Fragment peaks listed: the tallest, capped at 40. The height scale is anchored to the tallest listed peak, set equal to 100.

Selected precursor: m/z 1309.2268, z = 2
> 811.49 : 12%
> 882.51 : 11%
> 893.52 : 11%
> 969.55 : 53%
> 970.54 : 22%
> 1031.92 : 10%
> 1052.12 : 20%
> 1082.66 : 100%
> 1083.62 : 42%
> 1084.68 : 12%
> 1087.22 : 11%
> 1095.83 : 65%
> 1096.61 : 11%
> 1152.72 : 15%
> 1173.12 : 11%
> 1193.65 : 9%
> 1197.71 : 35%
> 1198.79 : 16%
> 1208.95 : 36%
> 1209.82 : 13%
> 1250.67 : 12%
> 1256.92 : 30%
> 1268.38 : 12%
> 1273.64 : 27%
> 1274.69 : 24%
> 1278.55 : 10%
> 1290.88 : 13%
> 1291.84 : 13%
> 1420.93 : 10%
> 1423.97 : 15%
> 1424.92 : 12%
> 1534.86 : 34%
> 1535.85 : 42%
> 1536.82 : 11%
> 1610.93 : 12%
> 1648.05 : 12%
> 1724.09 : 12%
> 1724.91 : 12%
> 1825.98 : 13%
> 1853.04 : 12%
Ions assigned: y6 at 811.49 | y7 at 882.51 | y8 at 969.55 | y9 at 1082.66 | y10 at 1197.71 | y12 at 1423.97 | y15 at 1724.09 | y18 2+ at 1031.92 | y19 2+ at 1095.83 | y21 2+ at 1208.95 | b8 at 893.52 | b11 at 1193.65 | b14 at 1534.86 | b15 at 1648.05 | y13-NH3 at 1535.85 | y8 isotope at 970.54 | y9 isotope at 1083.62 | y10 isotope at 1198.79 | y12 isotope at 1424.92 | y13-NH3 isotope at 1536.82 | y15 isotope at 1724.91
Ranked matches:
1. AELIKPIQNGEIIDISAFTQFLR with an M+1 precursor [85%]
2. AELIKPIQN(deam)GEIIDISAFTQFLR [10%]
The 1 Da shift has two readings: isotope or deamidation.
PTMs: none
Molecular formula: C120H194N30O35
Protein: Actin-like protein ARP9 (ARP9, Q05123)
Position in protein: 62-84
Neutral mass: 2616.439 Da (M+1 peak)
Residues the ladder does not order: A1-E2, P6-Q8, N9-E11, F18-R23

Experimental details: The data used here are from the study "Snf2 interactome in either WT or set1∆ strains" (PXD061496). Species of origin: Saccharomyces cerevisiae. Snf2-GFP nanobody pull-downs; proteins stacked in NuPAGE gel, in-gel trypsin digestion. Sample conditions: material: Snf2-GFP affinity purification; extract: GFP nanobody pull-down, in-gel trypsin digest. enzyme=trypsin. Acquisition was done on Orbitrap Fusion. The fragment scans are low resolution (about ±0.5 m/z).